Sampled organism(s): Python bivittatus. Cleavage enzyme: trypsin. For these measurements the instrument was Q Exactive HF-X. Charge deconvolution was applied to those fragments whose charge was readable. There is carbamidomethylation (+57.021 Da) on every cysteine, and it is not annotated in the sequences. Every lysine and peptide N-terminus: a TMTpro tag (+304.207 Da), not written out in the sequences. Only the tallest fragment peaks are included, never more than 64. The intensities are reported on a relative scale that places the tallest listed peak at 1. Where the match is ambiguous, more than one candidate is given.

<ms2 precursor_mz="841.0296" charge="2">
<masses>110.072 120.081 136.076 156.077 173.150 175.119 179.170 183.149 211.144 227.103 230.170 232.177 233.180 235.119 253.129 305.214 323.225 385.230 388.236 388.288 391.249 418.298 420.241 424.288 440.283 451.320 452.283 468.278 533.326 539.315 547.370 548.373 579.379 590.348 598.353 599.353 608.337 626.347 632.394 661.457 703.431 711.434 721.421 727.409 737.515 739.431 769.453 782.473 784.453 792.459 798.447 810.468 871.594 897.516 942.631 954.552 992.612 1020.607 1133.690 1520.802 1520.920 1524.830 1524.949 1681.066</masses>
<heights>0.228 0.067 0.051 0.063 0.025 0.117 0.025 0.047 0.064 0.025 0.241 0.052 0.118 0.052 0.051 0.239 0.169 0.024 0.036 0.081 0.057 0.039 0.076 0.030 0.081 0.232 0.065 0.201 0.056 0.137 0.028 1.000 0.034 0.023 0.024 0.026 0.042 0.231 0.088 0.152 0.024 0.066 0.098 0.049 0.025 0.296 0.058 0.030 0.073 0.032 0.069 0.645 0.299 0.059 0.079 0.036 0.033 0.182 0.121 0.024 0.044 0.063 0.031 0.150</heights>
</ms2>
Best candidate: YASLAPLLPK 99%
Modifications: only the fixed ones; Explained intensity: 65%; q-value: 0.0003; Protein: Protein transport protein sec16 (SEC16A, A0A9F2WL38); Measured neutral mass: 1680.045 Da
Peak identities: 136.076 (immonium Y), 183.149 (int PL-CO), 211.144 (int PL), 305.214 (intact tag), 440.283 (a1), 451.320 (y1), 468.278 (b1), 539.315 (b2), 548.373 (y2), 598.353 (a3), 608.337 (b3-H2O), 626.347 (b3), 661.457 (y3), 711.434 (a4), 721.421 (b4-H2O), 739.431 (b4), 782.473 (a5), 792.459 (b5-H2O), 810.468 (b5), 871.594 (y5), 942.631 (y6), 992.612 (a7), 1020.607 (b7), 1133.690 (b8), 1681.066 (prec)